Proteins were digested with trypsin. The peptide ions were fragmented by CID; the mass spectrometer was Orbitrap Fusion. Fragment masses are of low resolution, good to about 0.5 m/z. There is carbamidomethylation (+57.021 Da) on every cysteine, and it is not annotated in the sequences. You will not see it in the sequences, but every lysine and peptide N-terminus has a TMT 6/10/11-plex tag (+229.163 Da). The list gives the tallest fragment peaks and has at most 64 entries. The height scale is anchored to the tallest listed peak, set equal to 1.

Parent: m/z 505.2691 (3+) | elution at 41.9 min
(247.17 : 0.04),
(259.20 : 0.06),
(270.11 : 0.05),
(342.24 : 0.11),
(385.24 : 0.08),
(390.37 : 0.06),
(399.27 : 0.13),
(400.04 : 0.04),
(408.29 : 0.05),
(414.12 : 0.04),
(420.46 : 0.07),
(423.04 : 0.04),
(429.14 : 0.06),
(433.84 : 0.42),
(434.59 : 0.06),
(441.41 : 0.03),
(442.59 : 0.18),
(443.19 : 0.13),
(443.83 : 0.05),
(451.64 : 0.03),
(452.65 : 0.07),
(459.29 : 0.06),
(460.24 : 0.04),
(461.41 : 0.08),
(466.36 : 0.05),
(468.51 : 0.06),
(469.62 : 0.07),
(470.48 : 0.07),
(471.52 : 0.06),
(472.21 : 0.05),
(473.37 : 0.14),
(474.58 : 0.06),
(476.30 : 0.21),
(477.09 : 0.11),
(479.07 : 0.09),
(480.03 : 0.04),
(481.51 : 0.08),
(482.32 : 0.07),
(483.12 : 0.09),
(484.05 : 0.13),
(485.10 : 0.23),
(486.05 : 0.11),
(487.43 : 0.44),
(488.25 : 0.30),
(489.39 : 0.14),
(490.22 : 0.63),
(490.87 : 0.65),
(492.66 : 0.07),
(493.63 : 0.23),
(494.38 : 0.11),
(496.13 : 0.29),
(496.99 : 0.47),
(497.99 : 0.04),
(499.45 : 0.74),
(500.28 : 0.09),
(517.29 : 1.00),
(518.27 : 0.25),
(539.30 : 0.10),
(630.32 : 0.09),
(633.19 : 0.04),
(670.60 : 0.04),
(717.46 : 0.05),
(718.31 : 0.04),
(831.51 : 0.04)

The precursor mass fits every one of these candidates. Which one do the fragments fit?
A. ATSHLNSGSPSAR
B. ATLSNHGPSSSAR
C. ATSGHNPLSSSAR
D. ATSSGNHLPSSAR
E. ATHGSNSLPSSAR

Option: E; peptide: ATHGSNSLPSSAR.

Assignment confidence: 99%
Explained peaks: 517.29 is y5; 630.32 is y6; 717.46 is y7; 831.51 is y8; 539.30 is b3; 342.24 is b5++; 399.27 is b6++; 442.59 is b7++; 433.84 is b7-H2O++; 490.22 is b8-H2O++; 518.27 is y5 13C